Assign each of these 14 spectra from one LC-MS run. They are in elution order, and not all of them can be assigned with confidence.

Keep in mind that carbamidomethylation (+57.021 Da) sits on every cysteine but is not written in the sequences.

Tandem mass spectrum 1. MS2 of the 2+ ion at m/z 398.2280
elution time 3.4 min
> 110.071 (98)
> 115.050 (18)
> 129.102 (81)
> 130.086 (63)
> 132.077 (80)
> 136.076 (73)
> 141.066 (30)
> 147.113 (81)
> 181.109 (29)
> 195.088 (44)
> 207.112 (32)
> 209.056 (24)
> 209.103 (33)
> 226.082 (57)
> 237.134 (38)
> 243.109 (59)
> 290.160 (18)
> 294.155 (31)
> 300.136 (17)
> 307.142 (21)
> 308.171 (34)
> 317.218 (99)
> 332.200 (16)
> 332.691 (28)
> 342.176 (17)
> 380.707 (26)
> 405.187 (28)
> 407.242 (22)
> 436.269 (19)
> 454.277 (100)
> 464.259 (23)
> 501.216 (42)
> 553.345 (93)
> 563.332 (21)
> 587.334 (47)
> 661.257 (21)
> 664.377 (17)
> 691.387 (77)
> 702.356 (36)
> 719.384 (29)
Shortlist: {"NQVAHVK": "tentative"}
Labelled peaks: y1 +K = 147.11 | y4 +AHV = 454.28 | y5 +V = 553.35 | b2 +NQ = 243.11 | b3 +V = 342.18 | y1-18 = 129.10 | y1-17 = 130.09 | y4-18 = 436.27 | y6-17 = 664.38 | y6-17^2 = 332.69 | b2-17 = 226.08 | internal VAH = 308.17 | internal VAHV = 407.24 | imm H = 110.07

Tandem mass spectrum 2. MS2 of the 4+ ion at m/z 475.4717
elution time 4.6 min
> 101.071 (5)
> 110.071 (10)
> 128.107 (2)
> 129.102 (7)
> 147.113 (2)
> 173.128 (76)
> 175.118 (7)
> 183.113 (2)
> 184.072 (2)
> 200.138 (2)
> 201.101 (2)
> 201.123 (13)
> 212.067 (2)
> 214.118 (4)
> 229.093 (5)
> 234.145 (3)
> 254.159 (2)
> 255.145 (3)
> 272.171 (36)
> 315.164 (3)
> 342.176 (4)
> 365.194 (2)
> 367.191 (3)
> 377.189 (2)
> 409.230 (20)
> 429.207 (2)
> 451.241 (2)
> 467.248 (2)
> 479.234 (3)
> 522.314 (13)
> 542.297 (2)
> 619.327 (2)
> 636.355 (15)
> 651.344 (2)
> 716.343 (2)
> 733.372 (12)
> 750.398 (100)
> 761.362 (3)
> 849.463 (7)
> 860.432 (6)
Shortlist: none found

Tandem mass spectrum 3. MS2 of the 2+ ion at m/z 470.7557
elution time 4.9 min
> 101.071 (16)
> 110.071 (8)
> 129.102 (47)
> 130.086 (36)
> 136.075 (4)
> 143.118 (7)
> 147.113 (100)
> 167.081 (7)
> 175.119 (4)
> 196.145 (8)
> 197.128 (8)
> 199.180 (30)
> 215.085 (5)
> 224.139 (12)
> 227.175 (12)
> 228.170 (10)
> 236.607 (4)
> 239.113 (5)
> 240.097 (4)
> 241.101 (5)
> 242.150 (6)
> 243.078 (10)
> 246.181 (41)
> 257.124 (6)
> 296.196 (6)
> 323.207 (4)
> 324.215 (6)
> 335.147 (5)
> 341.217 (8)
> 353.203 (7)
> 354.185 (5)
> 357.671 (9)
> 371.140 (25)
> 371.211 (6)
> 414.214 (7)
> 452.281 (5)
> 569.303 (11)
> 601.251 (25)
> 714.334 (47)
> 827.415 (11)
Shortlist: {"LLLEHCR": "tentative", "ILLEHCR": "tentative"}
Labelled peaks, taking the likeliest candidate: y1 +R = 175.12 | y2 +C = 335.15 | y4 +EH = 601.25 | y5 +L = 714.33 | y5^2 = 357.67 | y6 +L = 827.42 | y6^2 = 414.21 | b2 +LL = 227.18 | a2 = 199.18 | imm H = 110.07

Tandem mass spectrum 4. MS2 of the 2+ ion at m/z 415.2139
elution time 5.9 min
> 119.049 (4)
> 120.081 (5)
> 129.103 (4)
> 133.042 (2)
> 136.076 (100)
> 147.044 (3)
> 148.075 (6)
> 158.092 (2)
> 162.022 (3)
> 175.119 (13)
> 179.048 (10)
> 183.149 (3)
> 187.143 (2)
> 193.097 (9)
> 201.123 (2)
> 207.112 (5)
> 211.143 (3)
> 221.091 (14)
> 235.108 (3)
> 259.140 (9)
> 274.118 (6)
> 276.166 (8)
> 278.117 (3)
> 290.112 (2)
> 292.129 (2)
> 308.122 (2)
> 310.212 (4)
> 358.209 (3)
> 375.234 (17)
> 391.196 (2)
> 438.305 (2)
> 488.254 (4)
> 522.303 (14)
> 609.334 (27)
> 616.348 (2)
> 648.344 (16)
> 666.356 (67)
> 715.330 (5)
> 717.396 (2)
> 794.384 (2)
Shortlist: {"YGSFISR": "leaning"}
Labelled peaks: y1 +R = 175.12 | y3 +IS = 375.23 | y4 +F = 522.30 | y5 +S = 609.33 | y6 +G = 666.36 | b2 +YG = 221.09 | b3 +S = 308.12 | y1-17 = 158.09 | y3-17 = 358.21 | y6-18 = 648.34 | b3-18 = 290.11 | a2 = 193.10 | internal IS = 201.12 | internal SF-28 = 207.11 | internal SF = 235.11 | internal GSF-18 = 274.12 | internal GSF = 292.13 | imm F = 120.08 | imm Y = 136.08

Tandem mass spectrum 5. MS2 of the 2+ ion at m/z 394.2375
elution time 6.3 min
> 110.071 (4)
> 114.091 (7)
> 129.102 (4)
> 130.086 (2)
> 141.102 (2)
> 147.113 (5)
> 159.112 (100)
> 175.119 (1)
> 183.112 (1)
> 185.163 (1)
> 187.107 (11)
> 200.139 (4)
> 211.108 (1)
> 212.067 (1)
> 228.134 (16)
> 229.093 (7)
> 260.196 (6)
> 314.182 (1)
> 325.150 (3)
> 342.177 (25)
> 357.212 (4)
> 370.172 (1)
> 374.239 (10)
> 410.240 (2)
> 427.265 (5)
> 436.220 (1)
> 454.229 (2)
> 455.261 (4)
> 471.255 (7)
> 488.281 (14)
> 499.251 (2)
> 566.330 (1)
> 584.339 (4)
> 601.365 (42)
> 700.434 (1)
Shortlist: {"SVLNNLK": "confident"}
Bond coverage: 6 of 6
Labelled peaks: y1 +K = 147.11 | y2 +L = 260.20 | y3 +N = 374.24 | y4 +N = 488.28 | y5 +L = 601.37 | y6 +V = 700.43 | b2 +SV = 187.11 | y1-18 = 129.10 | y1-17 = 130.09 | y3-17 = 357.21 | y4-17 = 471.26 | y5-17 = 584.34 | a2 = 159.11 | internal LN-28 = 200.14 | internal LN = 228.13 | internal NN = 229.09 | internal LNN = 342.18 | internal LNNL = 455.26

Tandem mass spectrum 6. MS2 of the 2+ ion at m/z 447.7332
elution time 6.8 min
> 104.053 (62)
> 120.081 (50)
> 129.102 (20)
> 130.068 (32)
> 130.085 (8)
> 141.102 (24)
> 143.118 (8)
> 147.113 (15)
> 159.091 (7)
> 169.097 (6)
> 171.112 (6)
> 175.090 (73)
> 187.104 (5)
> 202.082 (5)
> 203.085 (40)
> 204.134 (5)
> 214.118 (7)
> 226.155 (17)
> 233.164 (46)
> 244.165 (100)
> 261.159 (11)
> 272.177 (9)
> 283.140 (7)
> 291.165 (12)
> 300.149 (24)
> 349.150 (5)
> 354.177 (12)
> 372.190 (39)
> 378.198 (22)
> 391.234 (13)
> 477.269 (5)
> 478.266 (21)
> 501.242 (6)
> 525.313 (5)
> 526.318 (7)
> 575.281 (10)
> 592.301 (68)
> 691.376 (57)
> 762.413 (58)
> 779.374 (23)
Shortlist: none found

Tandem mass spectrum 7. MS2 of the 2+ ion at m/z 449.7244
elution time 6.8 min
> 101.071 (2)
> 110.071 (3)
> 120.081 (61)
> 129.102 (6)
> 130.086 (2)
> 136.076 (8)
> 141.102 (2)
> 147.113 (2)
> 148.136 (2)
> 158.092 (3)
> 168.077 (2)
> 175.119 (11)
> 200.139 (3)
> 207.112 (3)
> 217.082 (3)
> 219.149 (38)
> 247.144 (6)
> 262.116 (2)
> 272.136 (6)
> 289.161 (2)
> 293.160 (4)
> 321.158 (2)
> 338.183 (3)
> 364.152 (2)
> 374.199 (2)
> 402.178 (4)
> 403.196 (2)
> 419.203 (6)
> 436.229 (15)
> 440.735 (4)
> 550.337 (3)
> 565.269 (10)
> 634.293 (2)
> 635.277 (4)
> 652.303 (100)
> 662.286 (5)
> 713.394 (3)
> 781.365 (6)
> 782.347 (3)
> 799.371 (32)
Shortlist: {"VFEQGYR": "tentative"}
Labelled peaks: y1 +R = 175.12 | y2 +Y = 338.18 | y5 +EQG = 652.30 | y6 +F = 799.37 | b2 +VF = 247.14 | y1-17 = 158.09 | y2-17 = 321.16 | y5-18 = 634.29 | y5-17 = 635.28 | y6-18 = 781.37 | y6-17 = 782.35 | a2 = 219.15 | imm Q = 101.07 | imm F = 120.08 | imm Y = 136.08

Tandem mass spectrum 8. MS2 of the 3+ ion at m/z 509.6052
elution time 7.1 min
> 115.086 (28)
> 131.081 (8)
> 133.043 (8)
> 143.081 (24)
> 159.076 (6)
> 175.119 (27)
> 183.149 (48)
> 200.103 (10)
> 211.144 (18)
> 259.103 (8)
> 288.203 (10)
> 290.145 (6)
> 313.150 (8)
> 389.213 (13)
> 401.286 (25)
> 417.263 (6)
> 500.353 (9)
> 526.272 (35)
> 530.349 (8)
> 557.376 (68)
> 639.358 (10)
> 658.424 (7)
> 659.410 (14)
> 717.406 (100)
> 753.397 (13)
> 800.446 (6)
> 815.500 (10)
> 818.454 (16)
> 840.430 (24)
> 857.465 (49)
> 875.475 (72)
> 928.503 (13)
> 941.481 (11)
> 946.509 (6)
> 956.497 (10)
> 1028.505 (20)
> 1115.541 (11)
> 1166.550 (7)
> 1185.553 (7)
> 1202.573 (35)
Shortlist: no reliable match
A peptide near this m/z would explain some peaks: LPISSSTSNLHVDR (3+, m/z 509.27): y1 = 175.12 | b2 = 211.14 | y2 = 290.15 | y3 = 389.21 | y4 = 526.27 | y5 = 639.36 | y6 = 753.40 | y7 = 840.43 | y8 = 941.48 | y10 = 1115.54 | y11 = 1202.57

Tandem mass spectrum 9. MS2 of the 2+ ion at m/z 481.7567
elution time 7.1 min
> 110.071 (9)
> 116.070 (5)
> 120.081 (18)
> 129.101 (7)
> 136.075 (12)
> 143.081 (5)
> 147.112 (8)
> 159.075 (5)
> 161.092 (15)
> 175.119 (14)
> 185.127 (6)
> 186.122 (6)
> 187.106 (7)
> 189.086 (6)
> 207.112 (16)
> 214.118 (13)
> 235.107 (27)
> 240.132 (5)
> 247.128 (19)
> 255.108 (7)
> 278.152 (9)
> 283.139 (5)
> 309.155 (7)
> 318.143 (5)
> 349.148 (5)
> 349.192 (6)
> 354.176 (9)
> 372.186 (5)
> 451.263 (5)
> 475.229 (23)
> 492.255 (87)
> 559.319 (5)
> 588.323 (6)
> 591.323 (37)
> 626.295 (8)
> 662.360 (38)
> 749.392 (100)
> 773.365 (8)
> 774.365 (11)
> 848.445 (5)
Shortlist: unassigned

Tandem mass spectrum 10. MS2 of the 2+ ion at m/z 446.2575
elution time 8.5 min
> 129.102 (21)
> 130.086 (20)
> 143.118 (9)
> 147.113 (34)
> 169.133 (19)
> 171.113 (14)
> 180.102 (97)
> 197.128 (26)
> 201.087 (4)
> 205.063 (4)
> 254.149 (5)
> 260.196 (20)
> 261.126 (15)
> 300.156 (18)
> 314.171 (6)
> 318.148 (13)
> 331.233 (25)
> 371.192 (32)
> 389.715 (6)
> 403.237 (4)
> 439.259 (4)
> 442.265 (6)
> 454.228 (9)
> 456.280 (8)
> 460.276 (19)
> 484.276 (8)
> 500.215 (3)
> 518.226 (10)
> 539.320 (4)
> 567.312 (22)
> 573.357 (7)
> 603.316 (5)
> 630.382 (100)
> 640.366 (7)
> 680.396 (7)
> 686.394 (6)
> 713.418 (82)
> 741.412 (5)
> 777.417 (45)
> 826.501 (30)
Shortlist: no peptide assigned

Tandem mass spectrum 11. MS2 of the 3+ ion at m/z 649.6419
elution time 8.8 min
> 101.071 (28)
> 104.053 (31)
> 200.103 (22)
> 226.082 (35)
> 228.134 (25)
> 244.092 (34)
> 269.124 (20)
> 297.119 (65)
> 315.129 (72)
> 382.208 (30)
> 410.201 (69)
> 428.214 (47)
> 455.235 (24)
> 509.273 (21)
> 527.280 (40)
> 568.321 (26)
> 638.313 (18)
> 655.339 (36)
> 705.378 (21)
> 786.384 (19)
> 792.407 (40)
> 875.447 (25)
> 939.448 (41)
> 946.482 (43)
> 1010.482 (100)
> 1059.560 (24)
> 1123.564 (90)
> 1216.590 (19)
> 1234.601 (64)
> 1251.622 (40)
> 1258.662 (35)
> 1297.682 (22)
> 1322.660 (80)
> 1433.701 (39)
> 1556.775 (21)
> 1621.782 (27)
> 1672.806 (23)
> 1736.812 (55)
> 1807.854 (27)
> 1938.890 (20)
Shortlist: unidentified
A peptide near this m/z would explain some peaks: ENALVQM(+15.99)ADGNQAQLAMSHLNGHK (4+, m/z 649.06): b2 = 244.09 | b3 = 315.13 | b4 = 428.21 | y4 = 455.24 | b5 = 527.28 | y5 = 568.32 | b6 = 655.34 | y6 = 705.38 | y7 = 792.41 | y18 = 1938.89

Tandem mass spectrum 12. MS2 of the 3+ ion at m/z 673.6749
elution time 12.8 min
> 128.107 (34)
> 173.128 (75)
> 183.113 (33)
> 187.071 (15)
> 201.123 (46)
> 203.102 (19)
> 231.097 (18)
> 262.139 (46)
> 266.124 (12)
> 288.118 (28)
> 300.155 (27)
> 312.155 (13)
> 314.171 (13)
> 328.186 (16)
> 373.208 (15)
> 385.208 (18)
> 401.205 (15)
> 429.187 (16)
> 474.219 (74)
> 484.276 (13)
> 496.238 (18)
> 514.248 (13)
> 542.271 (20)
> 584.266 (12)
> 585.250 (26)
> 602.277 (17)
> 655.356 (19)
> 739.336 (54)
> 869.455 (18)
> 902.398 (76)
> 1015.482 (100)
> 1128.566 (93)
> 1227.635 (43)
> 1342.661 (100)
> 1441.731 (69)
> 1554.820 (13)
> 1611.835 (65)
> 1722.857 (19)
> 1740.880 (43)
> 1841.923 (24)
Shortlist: none found

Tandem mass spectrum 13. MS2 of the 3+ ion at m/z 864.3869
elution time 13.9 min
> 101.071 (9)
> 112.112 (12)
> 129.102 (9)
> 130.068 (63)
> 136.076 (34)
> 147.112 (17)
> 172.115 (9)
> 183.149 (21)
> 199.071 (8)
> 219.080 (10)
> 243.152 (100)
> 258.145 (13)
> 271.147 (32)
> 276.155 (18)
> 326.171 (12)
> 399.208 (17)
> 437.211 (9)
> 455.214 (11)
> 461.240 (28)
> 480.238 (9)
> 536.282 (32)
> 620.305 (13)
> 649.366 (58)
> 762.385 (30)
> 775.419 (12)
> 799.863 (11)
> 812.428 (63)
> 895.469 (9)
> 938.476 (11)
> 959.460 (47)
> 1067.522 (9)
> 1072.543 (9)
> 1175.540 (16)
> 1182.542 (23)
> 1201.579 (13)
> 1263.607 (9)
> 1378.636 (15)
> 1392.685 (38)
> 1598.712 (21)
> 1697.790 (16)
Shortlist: not identified

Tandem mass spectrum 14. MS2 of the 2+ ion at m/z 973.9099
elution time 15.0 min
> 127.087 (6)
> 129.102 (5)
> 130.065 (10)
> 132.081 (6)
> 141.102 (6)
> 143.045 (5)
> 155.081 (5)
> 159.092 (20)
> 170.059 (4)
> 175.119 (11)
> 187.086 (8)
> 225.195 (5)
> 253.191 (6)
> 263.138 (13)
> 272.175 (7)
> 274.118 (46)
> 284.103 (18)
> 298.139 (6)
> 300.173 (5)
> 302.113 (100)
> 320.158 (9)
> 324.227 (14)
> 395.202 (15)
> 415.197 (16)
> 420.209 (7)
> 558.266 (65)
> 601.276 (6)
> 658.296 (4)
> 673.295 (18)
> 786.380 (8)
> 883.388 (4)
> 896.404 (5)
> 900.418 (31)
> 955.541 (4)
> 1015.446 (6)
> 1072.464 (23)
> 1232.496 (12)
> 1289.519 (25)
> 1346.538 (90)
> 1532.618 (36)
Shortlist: {"DWLWGGCGDNIDYGYR": "confident"}
Bond coverage: 13 of 15
Labelled peaks: y1 +R = 175.12 | y3 +GY = 395.20 | y4 +Y = 558.27 | y5 +D = 673.30 | y6 +I = 786.38 | y7 +N = 900.42 | y8 +D = 1015.45 | y9 +G = 1072.46 | y10 +C = 1232.50 | y11 +G = 1289.52 | y12 +G = 1346.54 | y13 +W = 1532.62 | b2 +DW = 302.11 | b3 +L = 415.20 | b4 +W = 601.28 | b5 +G = 658.30 | y7-17 = 883.39 | b2-18 = 284.10 | a2 = 274.12 | internal WL-28 = 272.18 | internal WL = 300.17 | imm W = 159.09

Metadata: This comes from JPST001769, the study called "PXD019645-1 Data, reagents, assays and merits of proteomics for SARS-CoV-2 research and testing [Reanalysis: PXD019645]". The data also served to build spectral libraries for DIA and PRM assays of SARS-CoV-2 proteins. Protease: trypsin. Data acquired on Orbitrap Fusion Lumos.